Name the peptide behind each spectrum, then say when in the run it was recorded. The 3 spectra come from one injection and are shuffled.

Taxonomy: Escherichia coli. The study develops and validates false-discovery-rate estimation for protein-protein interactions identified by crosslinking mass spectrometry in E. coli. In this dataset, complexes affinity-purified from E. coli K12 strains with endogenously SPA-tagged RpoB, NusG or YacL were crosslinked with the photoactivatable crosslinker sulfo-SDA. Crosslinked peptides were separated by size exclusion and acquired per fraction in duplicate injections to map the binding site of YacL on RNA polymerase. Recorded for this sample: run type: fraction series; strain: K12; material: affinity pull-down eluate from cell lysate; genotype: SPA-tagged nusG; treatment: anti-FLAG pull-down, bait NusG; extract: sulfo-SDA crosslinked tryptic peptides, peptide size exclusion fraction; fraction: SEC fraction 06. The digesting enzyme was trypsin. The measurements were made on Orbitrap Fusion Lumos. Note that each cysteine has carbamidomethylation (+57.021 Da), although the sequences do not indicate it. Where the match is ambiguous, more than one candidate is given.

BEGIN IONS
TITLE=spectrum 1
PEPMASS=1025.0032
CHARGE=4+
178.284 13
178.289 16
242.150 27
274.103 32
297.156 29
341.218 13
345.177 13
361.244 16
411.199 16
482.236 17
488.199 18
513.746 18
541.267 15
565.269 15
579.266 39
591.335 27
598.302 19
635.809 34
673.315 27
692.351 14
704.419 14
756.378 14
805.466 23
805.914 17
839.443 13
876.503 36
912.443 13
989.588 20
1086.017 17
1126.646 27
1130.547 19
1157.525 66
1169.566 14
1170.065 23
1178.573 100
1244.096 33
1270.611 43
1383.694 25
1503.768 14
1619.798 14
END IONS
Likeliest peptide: TGDVDGKPAAGGMLLQVMPAQNAQQDDFDHLATLTETIK
P(correct): 99%
Marked peaks: 361.244 (y3) | 591.335 (y5) | 704.419 (y6) | 805.466 (y7) | 876.503 (y8) | 989.588 (y9) | 1126.646 (y10) | 1503.768 (y13) | 1178.573 (y21²⁺) | 1244.096 (y22²⁺) | 274.103 (b3) | 488.199 (b5) | 673.315 (b7) | 912.443 (b10) | 513.746 (b12²⁺) | 1157.525 (b13) | 579.266 (b13²⁺) | 1270.611 (b14) | 635.809 (b14²⁺) | 1383.694 (b15) | 692.351 (b15²⁺) | 756.378 (b16²⁺) | 805.914 (b17²⁺) | 1169.566 (b34³⁺) | 1086.017 (y19-NH3²⁺) | 1170.065 (y21-NH3²⁺) | 1619.798 (y30-H2O²⁺) | 242.150 (internal LQ) | 297.156 (internal PAQ) | 341.218 (internal LQV) | 411.199 (internal PAQN) | 482.236 (internal PAQNA)
Eluted at 55.1 min

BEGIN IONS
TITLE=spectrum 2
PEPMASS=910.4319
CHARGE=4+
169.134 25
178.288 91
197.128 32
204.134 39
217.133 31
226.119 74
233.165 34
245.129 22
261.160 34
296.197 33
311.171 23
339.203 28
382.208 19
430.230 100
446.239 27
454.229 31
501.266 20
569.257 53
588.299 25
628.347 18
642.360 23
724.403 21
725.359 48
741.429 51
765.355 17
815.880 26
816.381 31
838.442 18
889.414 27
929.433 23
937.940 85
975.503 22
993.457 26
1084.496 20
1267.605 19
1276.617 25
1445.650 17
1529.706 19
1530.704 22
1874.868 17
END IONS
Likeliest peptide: IFANPVVPQIDDYYEPFTFDYEHLHSAPEGK
P(correct): 99%
Marked peaks: 204.134 (y2) | 430.230 (y4) | 501.266 (y5) | 588.299 (y6) | 725.359 (y7) | 838.442 (y8) | 975.503 (y9) | 1267.605 (y11) | 1529.706 (y13) | 765.355 (y13²⁺) | 815.880 (y14²⁺) | 889.414 (y15²⁺) | 1874.868 (y16) | 937.940 (y16²⁺) | 261.160 (b2) | 446.239 (b4) | 642.360 (b6) | 741.429 (b7) | 929.433 (y16-NH3²⁺) | 993.457 (y17-H2O²⁺) | 724.403 (b7-NH3) | 233.165 (a2) | 169.134 (internal PV-CO) | 197.128 (internal PV) | 217.133 (internal PF-CO) | 226.119 (internal PQ) | 245.129 (internal PF) | 296.197 (internal PVV) | 311.171 (internal NPV) | 339.203 (internal PQI) | 382.208 (internal ANPV) | 454.229 (internal PQID) | 569.257 (internal PQIDD) | 816.381 (y14²⁺ isotope) | 1530.704 (y13 isotope)
Eluted at 56.6 min

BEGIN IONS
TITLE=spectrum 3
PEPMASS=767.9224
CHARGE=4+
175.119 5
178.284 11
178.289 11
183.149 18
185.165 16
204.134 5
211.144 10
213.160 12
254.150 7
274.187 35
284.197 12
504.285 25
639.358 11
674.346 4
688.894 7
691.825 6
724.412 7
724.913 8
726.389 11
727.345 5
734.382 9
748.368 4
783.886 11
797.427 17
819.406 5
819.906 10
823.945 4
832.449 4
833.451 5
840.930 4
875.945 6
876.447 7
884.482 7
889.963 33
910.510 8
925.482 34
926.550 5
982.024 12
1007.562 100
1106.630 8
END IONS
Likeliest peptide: VLALAALHHHVDVASEDALVPLASHLDVR
P(correct): 99%
Marked peaks: 175.119 (y1) | 274.187 (y2) | 639.358 (y5) | 726.389 (y6) | 797.427 (y7) | 910.510 (y8) | 1007.562 (y9) | 504.285 (y9²⁺) | 1106.630 (y10) | 213.160 (b2) | 284.197 (b3) | 926.550 (b9) | 688.894 (b13²⁺) | 724.412 (b14²⁺) | 832.449 (b16²⁺) | 889.963 (b17²⁺) | 925.482 (b18²⁺) | 982.024 (b19²⁺) | 185.165 (a2) | 183.149 (internal PL-CO) | 211.144 (internal PL) | 724.913 (b14²⁺ isotope)
Eluted at 38.7 min